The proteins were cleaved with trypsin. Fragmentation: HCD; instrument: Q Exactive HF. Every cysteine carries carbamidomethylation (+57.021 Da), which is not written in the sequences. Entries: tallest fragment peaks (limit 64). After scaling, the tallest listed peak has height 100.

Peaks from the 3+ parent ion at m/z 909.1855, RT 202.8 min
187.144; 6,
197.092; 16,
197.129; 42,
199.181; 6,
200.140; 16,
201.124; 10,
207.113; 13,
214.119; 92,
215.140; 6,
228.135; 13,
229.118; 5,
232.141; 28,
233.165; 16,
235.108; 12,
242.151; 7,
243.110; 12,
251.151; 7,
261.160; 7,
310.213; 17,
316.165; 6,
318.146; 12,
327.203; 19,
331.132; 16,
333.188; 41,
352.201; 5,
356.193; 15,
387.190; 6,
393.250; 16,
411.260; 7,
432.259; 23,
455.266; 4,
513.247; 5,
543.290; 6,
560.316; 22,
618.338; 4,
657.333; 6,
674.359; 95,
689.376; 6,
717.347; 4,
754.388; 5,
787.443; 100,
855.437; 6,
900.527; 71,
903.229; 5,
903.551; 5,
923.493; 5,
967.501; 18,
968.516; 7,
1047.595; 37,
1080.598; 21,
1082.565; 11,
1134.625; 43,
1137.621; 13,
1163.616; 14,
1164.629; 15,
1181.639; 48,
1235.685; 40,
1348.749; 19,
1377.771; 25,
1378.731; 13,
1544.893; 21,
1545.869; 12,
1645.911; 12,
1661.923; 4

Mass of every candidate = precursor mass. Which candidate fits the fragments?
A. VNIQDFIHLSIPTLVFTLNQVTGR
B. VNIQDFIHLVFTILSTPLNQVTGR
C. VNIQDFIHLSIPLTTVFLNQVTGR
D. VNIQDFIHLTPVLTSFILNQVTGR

D: VNIQDFIHLTPVLTSFILNQVTGR.

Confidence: 0.99
Fragment ions:
- y7, 787.443
- y6, 674.359
- b2, 214.119
- y8, 900.527
- b10, 1181.639
- y10, 1134.625
- internal-PV, 197.129
- y3, 333.188
- y11, 1235.685
- y9, 1047.595
- y2, 232.141
- b12, 1377.771
- y4, 432.259
- y5, 560.316
- y14, 1544.893
- b9, 1080.598
- y12, 1348.749
- b3, 327.203
- b8, 967.501
- internal-PVL, 310.213
- internal-FI-CO, 233.165
- b2-NH3, 197.092
- internal-NI-CO, 200.140
- internal-NIQ, 356.193
- b10-H2O 13C, 1164.629
- b10-H2O, 1163.616
- internal-NI, 228.135
- internal-SF-CO, 207.113
- internal-SF, 235.108
- internal-NQ, 243.110
- y15, 1645.911
- internal-VT, 201.124
- internal-IQ, 242.151
- internal-FI, 261.160
- internal-LTPV, 411.260
- internal-IH, 251.151
- y3-NH3, 316.165
- y5-NH3, 543.290
- y6-NH3, 657.333
- internal-LT, 215.140
- b12^2+, 689.376
- internal-LT-CO, 187.144
- internal-DFIH, 513.247
- internal-HLT, 352.201
- y11^2+, 618.338
- b4, 455.266
- b15-NH3, 1661.923
- b6, 717.347